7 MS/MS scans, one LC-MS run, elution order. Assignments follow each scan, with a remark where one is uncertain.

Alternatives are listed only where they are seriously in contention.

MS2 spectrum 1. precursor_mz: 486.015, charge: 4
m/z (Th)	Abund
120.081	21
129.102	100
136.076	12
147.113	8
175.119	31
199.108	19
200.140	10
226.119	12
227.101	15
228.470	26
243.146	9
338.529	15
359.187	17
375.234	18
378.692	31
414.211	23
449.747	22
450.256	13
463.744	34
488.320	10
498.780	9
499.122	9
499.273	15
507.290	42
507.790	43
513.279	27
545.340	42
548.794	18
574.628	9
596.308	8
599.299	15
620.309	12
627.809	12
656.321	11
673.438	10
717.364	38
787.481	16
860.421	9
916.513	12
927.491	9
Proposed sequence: RRAEAGDAVVAKPGVW(+31.99)AR
Reliability: doubtful
Peak annotations:
- y(1), 175.119
- y(6)^2, 359.187
- b(7)^2, 378.692
- b(8)^2, 414.211
- b(9)^2, 463.744
- b(10)^2, 513.279
- b(11)^2, 548.794
- y(5), 620.309
- y(6), 717.364

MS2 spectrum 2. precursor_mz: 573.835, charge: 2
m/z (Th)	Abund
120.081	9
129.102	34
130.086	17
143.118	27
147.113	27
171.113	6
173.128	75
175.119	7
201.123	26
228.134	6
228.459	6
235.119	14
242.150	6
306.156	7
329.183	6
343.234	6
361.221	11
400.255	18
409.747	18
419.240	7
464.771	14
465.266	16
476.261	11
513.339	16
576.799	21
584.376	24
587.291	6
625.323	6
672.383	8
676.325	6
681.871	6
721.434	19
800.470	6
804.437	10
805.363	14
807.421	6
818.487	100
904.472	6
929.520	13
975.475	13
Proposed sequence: SLQPHALGPVK
Reliability: confident
Peak annotations:
- y(1)-H2O, 129.102
- y(1)-NH3, 130.086
- int(LG-CO), 143.118
- y(1), 147.113
- int(LG), 171.113
- a(2), 173.128
- b(2), 201.123
- int(PH), 235.119
- int(LQ), 242.150
- int(PHA), 306.156
- b(3), 329.183
- y(3), 343.234
- y(7)^2, 361.221
- y(4), 400.255
- y(8)^2, 409.747
- int(PHAL), 419.240
- y(9)-NH3^2, 465.266
- int(LQPH), 476.261
- y(5), 513.339
- y(6), 584.376
- y(7), 721.434
- b(8), 804.437
- y(8), 818.487
- y(9)-NH3, 929.520

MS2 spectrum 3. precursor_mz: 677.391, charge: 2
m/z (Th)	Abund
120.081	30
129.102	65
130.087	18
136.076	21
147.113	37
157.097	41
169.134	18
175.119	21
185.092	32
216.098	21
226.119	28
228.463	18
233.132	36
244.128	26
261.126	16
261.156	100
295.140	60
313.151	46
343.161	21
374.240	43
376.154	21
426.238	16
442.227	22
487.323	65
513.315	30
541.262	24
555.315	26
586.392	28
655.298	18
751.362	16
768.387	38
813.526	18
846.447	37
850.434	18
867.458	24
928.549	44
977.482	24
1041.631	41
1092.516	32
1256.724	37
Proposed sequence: PSQLDNLVLINK
Reliability: confident
Peak annotations:
- y(1)-H2O, 129.102
- y(1)-NH3, 130.087
- y(1), 147.113
- a(2), 157.097
- b(2), 185.092
- int(SQ), 216.098
- y(2)-NH3, 244.128
- y(2), 261.156
- b(3)-H2O, 295.140
- b(3), 313.151
- int(LDN), 343.161
- y(3), 374.240
- b(4), 426.238
- int(DNLV), 442.227
- y(4), 487.323
- b(5), 541.262
- y(5), 586.392
- b(7)-NH3, 751.362
- b(7), 768.387
- y(7), 813.526
- b(8)-NH3, 850.434
- b(8), 867.458
- y(8), 928.549
- y(9), 1041.631
- y(11), 1256.724

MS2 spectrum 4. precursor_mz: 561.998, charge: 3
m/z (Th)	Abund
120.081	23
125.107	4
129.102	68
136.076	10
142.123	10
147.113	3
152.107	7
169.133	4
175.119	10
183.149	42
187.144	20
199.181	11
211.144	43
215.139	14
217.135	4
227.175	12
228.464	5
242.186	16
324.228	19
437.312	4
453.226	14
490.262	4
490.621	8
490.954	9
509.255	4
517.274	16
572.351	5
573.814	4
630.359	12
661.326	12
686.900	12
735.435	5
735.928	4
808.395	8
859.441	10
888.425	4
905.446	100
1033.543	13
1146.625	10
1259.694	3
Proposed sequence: LTPLILKPFGNS(+27.99)ISR
Reliability: tentative
Runners-up: LTPLILKPFGNSIS(+27.99)R (tentative)
Peak annotations for the first candidate:
- Imm-F, 120.081
- y(1), 175.119
- int(PL-CO), 183.149
- a(2), 187.144
- int(LI-CO), 199.181
- int(PL), 211.144
- b(2), 215.139
- int(LI), 227.175
- int(LK), 242.186
- int(PLI), 324.228
- int(PLIL), 437.312
- y(8)^2, 453.226
- y(4), 490.262
- y(13)^3, 490.621
- y(13)^3+i, 490.954
- y(9)^2, 517.274
- y(10)^2, 573.814
- y(11)^2, 630.359
- y(6), 661.326
- y(12)^2, 686.900
- y(7), 808.395
- y(8)-NH3, 888.425
- y(8), 905.446
- y(9), 1033.543
- y(10), 1146.625

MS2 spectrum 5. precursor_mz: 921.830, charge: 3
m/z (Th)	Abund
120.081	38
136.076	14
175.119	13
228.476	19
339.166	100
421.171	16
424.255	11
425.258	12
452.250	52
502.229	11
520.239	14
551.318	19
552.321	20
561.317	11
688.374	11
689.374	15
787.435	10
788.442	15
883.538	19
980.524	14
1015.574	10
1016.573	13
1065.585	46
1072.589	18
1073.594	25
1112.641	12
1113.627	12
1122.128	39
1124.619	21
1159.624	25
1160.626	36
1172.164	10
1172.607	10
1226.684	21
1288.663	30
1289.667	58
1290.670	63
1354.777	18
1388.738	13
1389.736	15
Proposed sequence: GTFDVIGLYEEAIKNGATPIQELRK as its M+1 isotope
Reliability: fairly confident
Peak annotations:
- Imm-F, 120.081
- Imm-Y, 136.076
- b(4), 421.171
- b(5)-H2O, 502.229
- b(5), 520.239
- y(7), 883.538
- y(17)^2, 980.524
- y(19)^2, 1065.585
- y(10), 1112.641
- y(20)^2, 1122.128
- y(11), 1226.684
- y(12), 1354.777

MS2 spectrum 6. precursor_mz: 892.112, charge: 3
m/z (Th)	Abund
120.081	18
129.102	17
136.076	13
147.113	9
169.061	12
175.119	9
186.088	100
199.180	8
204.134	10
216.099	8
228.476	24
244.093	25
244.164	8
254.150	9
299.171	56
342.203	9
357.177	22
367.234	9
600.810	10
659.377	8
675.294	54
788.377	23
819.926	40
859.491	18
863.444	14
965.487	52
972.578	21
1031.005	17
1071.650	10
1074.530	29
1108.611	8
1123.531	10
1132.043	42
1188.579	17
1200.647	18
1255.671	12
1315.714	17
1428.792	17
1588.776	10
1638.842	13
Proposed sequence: ANLLDSMFGS(-18.01)P(+15.99)GGLREAGILPCGLCGK
Reliability: doubtful
Peak annotations:
- Imm-F, 120.081
- y(1)-H2O, 129.102
- y(1), 147.113
- b(2)-NH3, 169.061
- b(2), 186.088
- y(2), 204.134
- b(3), 299.171
- int(LLD), 342.203
- y(17)-H2O^2, 819.926
- y(18)^2, 863.444
- y(20)^2, 965.487
- y(21)^2, 1031.005
- y(22)^2, 1074.530
- y(23)-NH3^2, 1123.531
- y(23)^2, 1132.043
- y(24)^2, 1188.579
- y(17)-H2O, 1638.842

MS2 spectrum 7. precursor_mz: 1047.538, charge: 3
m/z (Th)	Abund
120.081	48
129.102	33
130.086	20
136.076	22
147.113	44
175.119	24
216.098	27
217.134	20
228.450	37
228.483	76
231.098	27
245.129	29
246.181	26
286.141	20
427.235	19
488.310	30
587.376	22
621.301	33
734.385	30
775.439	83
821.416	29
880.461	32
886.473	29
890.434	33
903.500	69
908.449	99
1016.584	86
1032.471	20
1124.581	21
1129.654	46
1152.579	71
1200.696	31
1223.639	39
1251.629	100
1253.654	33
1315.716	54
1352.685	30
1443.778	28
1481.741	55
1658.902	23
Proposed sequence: ARYTELSSPFVTESQQDALLQGMVELVK as its M+1 isotope
Reliability: confident
Peak annotations:
- Imm-F, 120.081
- y(1)-H2O, 129.102
- y(1)-NH3, 130.086
- Imm-Y, 136.076
- y(1), 147.113
- int(SQ), 216.098
- int(PF-CO), 217.134
- int(TE), 231.098
- int(PF), 245.129
- y(2), 246.181
- y(4), 488.310
- y(5), 587.376
- b(5), 621.301
- b(6), 734.385
- y(7), 775.439
- b(7), 821.416
- y(8)-NH3, 886.473
- b(8)-H2O, 890.434
- y(8), 903.500
- b(8), 908.449
- y(9), 1016.584
- a(10), 1124.581
- y(10), 1129.654
- b(10), 1152.579
- y(11), 1200.696
- a(11), 1223.639
- b(11), 1251.629
- y(12), 1315.716
- b(12), 1352.685
- y(13), 1443.778
- b(13), 1481.741
- y(15), 1658.902

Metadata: Sample organism: Homo sapiens. Conditions of this sample: strain: HEK-293T; material: nuclear extract; extract: mNeonGreen-Trap immunoprecipitation. Digestion enzyme: trypsin. The measurements used Orbitrap Exploris 480 as the mass spectrometer and HCD for fragmentation.